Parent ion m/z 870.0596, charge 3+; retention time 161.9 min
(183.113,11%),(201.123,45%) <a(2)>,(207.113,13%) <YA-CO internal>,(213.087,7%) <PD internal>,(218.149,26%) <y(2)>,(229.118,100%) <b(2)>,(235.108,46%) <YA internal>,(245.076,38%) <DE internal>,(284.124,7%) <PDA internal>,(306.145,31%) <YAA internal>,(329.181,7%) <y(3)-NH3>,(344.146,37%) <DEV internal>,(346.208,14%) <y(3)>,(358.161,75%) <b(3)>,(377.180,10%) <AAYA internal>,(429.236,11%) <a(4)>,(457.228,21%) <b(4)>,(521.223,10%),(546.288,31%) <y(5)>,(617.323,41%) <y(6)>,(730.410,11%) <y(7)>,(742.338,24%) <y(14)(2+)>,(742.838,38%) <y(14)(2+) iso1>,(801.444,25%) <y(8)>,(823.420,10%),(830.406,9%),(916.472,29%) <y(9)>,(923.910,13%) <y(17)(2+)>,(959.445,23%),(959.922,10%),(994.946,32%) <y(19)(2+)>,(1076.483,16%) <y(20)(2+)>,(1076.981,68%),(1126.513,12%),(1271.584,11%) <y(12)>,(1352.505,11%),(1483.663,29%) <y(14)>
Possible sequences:
  LDEVYAAYAEPDADFDALAAEQAK + a sodium ion in place of a proton (+21.982 Da) (site open) (fairly high)
Protein's organism: Pseudomonas aeruginosa

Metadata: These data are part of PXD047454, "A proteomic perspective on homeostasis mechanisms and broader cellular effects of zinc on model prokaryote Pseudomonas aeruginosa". Biological source: Pseudomonas aeruginosa PAO1. The sample: material: cells; medium: M9 minimal medium; time: 16 h (mid-log phase). For digestion, trypsin was used. Instrument of acquisition: Q Exactive.